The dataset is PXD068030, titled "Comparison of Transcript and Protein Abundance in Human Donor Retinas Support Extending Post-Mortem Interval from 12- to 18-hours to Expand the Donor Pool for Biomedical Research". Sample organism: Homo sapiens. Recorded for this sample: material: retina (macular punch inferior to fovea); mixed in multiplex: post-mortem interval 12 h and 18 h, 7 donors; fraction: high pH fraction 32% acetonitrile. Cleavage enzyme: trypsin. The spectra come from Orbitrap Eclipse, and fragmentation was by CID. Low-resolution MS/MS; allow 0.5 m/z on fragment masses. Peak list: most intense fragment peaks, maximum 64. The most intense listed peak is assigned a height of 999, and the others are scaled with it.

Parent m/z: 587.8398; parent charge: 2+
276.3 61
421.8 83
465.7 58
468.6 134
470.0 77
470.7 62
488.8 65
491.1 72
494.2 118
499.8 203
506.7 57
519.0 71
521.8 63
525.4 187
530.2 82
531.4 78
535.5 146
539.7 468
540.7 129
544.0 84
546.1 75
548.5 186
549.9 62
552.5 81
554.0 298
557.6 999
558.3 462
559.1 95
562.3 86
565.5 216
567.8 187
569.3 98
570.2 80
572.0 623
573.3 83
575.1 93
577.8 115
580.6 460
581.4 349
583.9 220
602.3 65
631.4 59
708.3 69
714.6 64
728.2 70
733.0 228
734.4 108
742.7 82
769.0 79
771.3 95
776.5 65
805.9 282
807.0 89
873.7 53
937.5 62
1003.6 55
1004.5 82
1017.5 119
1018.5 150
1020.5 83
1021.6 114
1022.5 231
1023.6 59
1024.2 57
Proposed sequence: no confident match
Precursor neutral mass: 1173.665 Da